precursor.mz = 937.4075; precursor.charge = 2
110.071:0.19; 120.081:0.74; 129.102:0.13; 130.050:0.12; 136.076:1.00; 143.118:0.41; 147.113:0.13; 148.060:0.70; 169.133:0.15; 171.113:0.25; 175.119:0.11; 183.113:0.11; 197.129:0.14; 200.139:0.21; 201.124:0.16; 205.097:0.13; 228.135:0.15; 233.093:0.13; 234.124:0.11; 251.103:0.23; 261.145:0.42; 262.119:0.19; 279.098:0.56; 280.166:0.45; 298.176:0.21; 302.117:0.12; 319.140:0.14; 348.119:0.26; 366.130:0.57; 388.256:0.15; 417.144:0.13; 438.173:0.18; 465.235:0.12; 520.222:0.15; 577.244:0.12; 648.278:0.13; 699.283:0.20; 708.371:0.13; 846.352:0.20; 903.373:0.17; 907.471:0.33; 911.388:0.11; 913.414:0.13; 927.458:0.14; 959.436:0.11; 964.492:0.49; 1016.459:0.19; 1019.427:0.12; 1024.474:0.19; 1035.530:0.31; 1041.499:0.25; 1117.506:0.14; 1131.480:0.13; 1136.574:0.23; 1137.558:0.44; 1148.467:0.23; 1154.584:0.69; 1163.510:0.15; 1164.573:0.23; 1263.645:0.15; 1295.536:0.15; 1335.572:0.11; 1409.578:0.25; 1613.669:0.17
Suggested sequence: YDSMTLGNHEFNFGLE (99%)
Mods: none
Molecular formula: C83H116N20O28S
Monoisotopic mass: 1872.7989 Da
Share of listed intensity explained: 42%
Cleavages seen: 9 of 15
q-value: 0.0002
Specificity: one end was not made by the enzyme
Order not shown by the fragments: Y1-D2, M4-L6, G7-H9, F13-G14
Marked peaks:
110.071:0.19 Imm-H; 120.081:0.74 Imm-F; 129.102:0.13 unassigned; 130.050:0.12 y1-H2O; 136.076:1.00 Imm-Y; 143.118:0.41 unassigned; 147.113:0.13 unassigned; 148.060:0.70 y1; 169.133:0.15 unassigned; 171.113:0.25 unassigned; 175.119:0.11 unassigned; 183.113:0.11 unassigned; 197.129:0.14 unassigned; 200.139:0.21 unassigned; 201.124:0.16 unassigned; 205.097:0.13 unassigned; 228.135:0.15 unassigned; 233.093:0.13 unassigned; 234.124:0.11 unassigned; 251.103:0.23 a2; 261.145:0.42 y2; 262.119:0.19 unassigned; 279.098:0.56 b2; 280.166:0.45 unassigned; 298.176:0.21 unassigned; 302.117:0.12 unassigned; 319.140:0.14 int NFG; 348.119:0.26 b3-H2O; 366.130:0.57 b3; 388.256:0.15 unassigned; 417.144:0.13 unassigned; 438.173:0.18 int GNHE; 465.235:0.12 y4; 520.222:0.15 unassigned; 577.244:0.12 unassigned; 648.278:0.13 b11^2+; 699.283:0.20 unassigned; 708.371:0.13 unassigned; 846.352:0.20 unassigned; 903.373:0.17 unassigned; 907.471:0.33 unassigned; 911.388:0.11 unassigned; 913.414:0.13 unassigned; 927.458:0.14 unassigned; 959.436:0.11 unassigned; 964.492:0.49 unassigned; 1016.459:0.19 unassigned; 1019.427:0.12 b9; 1024.474:0.19 unassigned; 1035.530:0.31 unassigned; 1041.499:0.25 unassigned; 1117.506:0.14 unassigned; 1131.480:0.13 unassigned; 1136.574:0.23 unassigned; 1137.558:0.44 unassigned; 1148.467:0.23 b10; 1154.584:0.69 unassigned; 1163.510:0.15 y10; 1164.573:0.23 unassigned; 1263.645:0.15 unassigned; 1295.536:0.15 b11; 1335.572:0.11 unassigned; 1409.578:0.25 b12; 1613.669:0.17 b14

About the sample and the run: Proteins were subjected to digestion with trypsin. Note that the data were acquired on Orbitrap Exploris 480 with HCD fragmentation.